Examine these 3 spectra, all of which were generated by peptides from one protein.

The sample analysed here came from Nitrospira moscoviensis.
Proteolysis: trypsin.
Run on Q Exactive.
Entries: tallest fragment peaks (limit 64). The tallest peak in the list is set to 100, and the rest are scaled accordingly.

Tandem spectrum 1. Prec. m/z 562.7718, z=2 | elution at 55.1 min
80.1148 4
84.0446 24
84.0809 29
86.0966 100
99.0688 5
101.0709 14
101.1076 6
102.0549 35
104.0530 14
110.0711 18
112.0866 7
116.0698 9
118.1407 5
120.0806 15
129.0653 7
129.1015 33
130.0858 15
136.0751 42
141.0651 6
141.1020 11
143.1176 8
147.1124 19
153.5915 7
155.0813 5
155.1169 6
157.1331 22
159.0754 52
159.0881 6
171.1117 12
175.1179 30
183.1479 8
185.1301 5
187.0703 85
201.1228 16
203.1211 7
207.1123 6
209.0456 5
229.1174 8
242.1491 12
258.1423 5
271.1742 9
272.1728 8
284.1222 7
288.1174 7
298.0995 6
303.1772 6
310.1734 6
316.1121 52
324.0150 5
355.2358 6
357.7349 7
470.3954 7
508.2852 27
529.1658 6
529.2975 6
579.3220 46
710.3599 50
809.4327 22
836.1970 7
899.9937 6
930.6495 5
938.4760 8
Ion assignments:
| m/z | ion |
|---|---|
| 86.0966 | L/I immonium |
| 187.0703 | b2 |
| 159.0754 | a2 |
| 316.1121 | b3 |
| 710.3599 | y6 |
| 579.3220 | y5 |
| 136.0751 | Y immonium |
| 102.0549 | E immonium |
| 175.1179 | y1 |
| 508.2852 | y4 |
| 84.0446 | E-H2O immonium |
| 809.4327 | y7 |
| 201.1228 | EV-CO internal |
| 104.0530 | M immonium |
| 101.0709 | AG-CO internal |
| 271.1742 | y2-NH3 |
| 938.4760 | y8 |
| 229.1174 | EV internal |
| 129.0653 | AG internal |
| 288.1174 | a3 |
| 112.0866 | R-NH3 immonium |
| 298.0995 | b3-H2O |
Proposed sequence: DAEVMAGYLR
Estimated confidence: near certain

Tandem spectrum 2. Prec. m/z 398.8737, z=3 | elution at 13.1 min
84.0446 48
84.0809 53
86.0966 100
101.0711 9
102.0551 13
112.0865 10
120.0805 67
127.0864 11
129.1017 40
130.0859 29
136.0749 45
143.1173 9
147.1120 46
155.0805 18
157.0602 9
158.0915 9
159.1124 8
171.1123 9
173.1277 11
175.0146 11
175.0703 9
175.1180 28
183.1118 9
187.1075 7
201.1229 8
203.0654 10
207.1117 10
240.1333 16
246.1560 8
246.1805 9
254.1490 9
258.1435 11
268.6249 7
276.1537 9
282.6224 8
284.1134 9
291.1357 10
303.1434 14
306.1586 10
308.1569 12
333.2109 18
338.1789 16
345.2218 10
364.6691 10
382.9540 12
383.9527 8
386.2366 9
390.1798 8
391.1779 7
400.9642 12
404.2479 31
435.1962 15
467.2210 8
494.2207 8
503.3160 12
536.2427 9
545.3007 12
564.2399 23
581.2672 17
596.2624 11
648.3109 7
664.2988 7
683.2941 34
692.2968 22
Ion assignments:
| m/z | ion |
|---|---|
| 84.0809 | K-NH3 immonium |
| 84.0446 | E-H2O immonium |
| 147.1120 | y1 |
| 136.0749 | Y immonium |
| 129.1017 | y1-H2O |
| 404.2479 | y4 |
| 130.0859 | y1-NH3 |
| 564.2399 | b4 |
| 692.2968 | b5 |
| 333.2109 | y3 |
| 240.1333 | VAS-H2O internal |
| 435.1962 | b3 |
| 303.1434 | b2-NH3 |
| 102.0551 | E immonium |
| 503.3160 | y5 |
| 258.1435 | VAS internal |
| 112.0865 | R-NH3 immonium |
| 101.0711 | Q immonium |
| 246.1805 | y2 |
| 536.2427 | a4 |
| 386.2366 | y4-H2O |
| 282.6224 | b4^2 |
| 664.2988 | a5 |
Proposed sequence: YRDEQVASVK
Estimated confidence: near certain

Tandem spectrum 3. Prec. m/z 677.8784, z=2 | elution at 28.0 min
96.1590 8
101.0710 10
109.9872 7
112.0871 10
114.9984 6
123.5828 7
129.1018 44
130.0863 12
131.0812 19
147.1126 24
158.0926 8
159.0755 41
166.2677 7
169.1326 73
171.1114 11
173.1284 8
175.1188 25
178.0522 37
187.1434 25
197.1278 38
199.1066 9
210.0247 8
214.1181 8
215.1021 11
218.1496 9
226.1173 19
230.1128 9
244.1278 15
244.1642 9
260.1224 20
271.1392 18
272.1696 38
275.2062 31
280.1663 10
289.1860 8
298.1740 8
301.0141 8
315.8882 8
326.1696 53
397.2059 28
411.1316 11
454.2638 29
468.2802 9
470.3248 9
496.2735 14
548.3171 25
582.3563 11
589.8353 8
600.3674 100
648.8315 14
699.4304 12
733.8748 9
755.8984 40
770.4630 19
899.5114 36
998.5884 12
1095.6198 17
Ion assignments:
| m/z | ion |
|---|---|
| 600.3674 | y5 |
| 326.1696 | PVE internal |
| 129.1018 | y1-H2O |
| 159.0755 | b2 |
| 899.5114 | y8 |
| 275.2062 | y2 |
| 454.2638 | PLDK internal |
| 397.2059 | PVEA internal |
| 548.3171 | y10^2 |
| 147.1126 | y1 |
| 260.1224 | b3 |
| 131.0812 | a2 |
| 770.4630 | y7 |
| 1095.6198 | y10 |
| 496.2735 | PVEAV internal |
| 998.5884 | y9 |
| 130.0863 | y1-NH3 |
| 699.4304 | y6 |
| 582.3563 | y5-H2O |
| 280.1663 | TPV-H2O internal |
| 589.8353 | y11-H2O^2 |
| 298.1740 | TPV internal |
Proposed sequence: SATPVEAVPLDKK
Estimated confidence: near certain

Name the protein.
Uncharacterized protein (NITMOv2_0744, A0A0K2G8B8).

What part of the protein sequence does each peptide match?
SATPVEAVPLDKK (344-356), YRDEQVASVK (400-409), DAEVMAGYLR (414-423).

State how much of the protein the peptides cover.
33 of 666 residues covered (5%).